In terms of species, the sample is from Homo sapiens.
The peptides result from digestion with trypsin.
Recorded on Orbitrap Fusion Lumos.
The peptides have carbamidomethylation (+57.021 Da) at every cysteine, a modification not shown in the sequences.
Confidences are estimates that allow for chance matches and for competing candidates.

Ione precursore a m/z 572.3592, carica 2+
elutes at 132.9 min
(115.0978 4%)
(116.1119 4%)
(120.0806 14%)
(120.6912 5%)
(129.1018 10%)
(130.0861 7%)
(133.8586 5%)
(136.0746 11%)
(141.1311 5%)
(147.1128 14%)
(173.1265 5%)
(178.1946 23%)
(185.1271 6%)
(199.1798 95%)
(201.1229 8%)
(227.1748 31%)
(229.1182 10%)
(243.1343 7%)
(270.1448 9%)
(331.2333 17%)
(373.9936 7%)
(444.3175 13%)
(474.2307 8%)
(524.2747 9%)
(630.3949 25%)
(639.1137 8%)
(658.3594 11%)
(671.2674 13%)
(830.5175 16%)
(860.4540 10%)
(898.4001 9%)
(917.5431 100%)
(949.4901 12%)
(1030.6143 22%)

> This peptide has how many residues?
Residues: 10.

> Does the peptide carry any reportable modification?
None.

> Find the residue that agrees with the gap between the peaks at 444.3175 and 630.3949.
Delta = 186.0774; match: tryptophan (W) (residue mass 186.0793).

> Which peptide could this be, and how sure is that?
1. LLSSLWLALK [99%]

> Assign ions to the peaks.
y(1) (147.1128), y(3) (331.2333), y(4) (444.3175), y(5) (630.3949), y(7) (830.5175), y(8) (917.5431), b(2) (227.1748), y(1)-H2O (129.1018), y(1)-NH3 (130.0861), a(2) (199.1798), int. LS-CO (173.1265), int. LA (185.1271), int. LS (201.1229), int. SSLW (474.2307)

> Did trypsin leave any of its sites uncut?
There are none.

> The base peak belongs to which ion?
The peak at m/z 917.5431 is the ion y(8), which here means the last 8 residues (SSLWLALK), charge 1+.

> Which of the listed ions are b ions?
b2.

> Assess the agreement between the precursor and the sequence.
Theoretical m/z 572.3604; mass error -2.2 ppm.